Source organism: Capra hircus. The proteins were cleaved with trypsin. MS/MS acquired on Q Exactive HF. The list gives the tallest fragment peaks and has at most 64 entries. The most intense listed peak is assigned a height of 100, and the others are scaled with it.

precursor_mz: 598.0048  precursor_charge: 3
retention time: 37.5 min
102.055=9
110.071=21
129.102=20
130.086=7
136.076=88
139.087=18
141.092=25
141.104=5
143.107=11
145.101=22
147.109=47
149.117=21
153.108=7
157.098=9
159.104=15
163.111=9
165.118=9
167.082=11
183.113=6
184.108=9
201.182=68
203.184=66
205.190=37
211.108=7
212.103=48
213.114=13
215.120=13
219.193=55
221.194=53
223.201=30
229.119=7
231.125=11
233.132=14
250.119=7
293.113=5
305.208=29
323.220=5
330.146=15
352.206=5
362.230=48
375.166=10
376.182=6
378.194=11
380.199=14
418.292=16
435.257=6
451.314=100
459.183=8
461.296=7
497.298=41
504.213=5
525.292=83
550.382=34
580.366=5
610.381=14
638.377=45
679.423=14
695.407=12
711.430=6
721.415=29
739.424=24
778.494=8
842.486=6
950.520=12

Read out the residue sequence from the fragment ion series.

The 3+ precursor at m/z 598.0048 corresponds to a neutral mass of 1790.993 Da.

The y series is read from the C-terminus and starts from water plus a proton (19.018):
y1 451.314: +432.296 = K(+304.21)
y2 550.382: +99.068 = V
y3 679.423: +129.041 = E
y4 842.486: +163.063 = Y
From the last y ion up to MH+: 949.51 = residues not identified by this step

Beginning at a proton (1.007), read the b ions from the N-terminus:
b1 362.230: +361.223 = G with the terminal +304.21
b2 525.292: +163.062 = Y
b3 638.377: +113.085 = L/I
b4 739.424: +101.047 = T
b6 950.520: +211.096 = tentatively N + P, order unknown

That gives [+304.2054]-GYLT[gap 211.096]YEVK[+304.2054]; these steps do not settle the rest. I and L are not distinguished.

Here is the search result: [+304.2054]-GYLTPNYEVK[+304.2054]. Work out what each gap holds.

211.096 Da is PN, whose residues add up to 211.096.
Whole peptide: calculated 1791.003 Da, measured 1790.993.

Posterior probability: 0.99
Labelled peaks: 102.055: E immonium | 136.076: Y immonium | 305.208: whole tag | 362.230: b1 | 375.166: PNY internal | 451.314: y1 | 497.298: a2 | 525.292: b2 | 550.382: y2 | 610.381: a3 | 638.377: b3 | 679.423: y3 | 711.430: a4 | 721.415: b4-H2O | 739.424: b4 | 842.486: y4 | 950.520: b6